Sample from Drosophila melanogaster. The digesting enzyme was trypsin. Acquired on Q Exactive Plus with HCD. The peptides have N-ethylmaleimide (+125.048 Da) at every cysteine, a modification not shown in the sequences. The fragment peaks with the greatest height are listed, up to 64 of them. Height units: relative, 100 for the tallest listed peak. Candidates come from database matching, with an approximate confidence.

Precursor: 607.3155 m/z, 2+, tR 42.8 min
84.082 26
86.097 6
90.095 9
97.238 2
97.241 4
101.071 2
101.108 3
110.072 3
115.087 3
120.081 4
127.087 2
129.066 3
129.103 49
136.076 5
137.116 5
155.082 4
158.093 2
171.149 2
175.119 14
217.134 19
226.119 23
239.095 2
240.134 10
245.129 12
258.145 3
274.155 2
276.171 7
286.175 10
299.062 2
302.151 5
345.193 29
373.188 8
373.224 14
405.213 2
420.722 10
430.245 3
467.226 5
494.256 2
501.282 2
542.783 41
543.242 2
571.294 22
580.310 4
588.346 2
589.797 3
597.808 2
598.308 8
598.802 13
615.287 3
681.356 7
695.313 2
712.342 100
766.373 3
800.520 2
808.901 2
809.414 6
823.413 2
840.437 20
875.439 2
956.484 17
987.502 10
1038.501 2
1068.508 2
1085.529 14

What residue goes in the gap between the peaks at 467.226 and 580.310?
Peak-to-peak difference 113.084; matches leucine or isoleucine (L/I), residue mass 113.084.

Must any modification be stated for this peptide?
None.

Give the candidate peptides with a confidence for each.
KEFQTIYER (high, 99%)

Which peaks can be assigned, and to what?
84.082 = immonium K-NH3 | 86.097 = immonium L/I | 101.071 = immonium Q | 101.108 = a1 | 120.081 = immonium F | 136.076 = immonium Y | 158.093 = y1-NH3 | 175.119 = y1 | 240.134 = b2-H2O | 258.145 = b2 | 405.213 = b3 | 467.226 = y3 | 580.310 = y4 | 598.308 = prec-H2O++ | 598.802 = prec-NH3++ | 681.356 = y5 | 809.414 = y6 | 956.484 = y7 | 1068.508 = y8-NH3 | 1085.529 = y8
Probable second peptide in the scan: AGPFKPNYYR, charge 2, m/z 606.81; its peaks: 129.066 = b2 | 226.119 = b3 | 373.188 = b4 | 501.282 = b5 | 615.287 = y4 | 712.342 = y5 | 840.437 = y6 | 875.439 = b8 | 987.502 = y7 | 1038.501 = b9